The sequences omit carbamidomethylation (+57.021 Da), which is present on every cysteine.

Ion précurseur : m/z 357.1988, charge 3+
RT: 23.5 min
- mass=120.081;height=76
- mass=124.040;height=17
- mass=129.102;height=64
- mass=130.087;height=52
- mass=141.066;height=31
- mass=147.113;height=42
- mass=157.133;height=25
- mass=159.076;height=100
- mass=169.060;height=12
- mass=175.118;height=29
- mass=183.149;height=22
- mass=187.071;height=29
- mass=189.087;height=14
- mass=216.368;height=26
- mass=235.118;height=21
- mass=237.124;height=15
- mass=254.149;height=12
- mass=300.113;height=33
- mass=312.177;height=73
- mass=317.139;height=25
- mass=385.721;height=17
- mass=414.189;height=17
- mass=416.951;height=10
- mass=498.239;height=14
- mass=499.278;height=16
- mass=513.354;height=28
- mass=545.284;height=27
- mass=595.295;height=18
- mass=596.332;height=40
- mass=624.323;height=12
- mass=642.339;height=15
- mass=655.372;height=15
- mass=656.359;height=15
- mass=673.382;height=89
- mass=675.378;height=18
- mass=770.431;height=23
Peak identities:
y(1)-H2O: 129.10
y(1)-NH3: 130.09
y(1): 147.11
a(2): 159.08
b(2)-H2O: 169.06
b(2): 187.07
y(6)^2: 385.72
internal-PCR: 414.19
y(4): 513.35
y(5)-NH3: 656.36
y(5): 673.38
y(6): 770.43
Leading candidate: DAIPCRPIK
Match confidence: confident, 99%
Molecular formula: C46H80N14O13S
Precursor error: -0.4 ppm
Share of listed intensity explained: 45%
Bonds covered: 5 of 8
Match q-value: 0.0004
From protein: Exoribonuclease 2 (rnb, B4EW02)
Taxon: Proteus mirabilis
Order not fixed by the main ion series: D1-A2, R6-I8

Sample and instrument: The study covers Candida albicans and Proteus mirabilis HI4320. Experimental condition: strain: HI4320; medium: KBM cell culture medium; treatment: none (unconditioned medium); time: 5 h. The proteins were cleaved with trypsin. Acquisition was done on Q Exactive HF.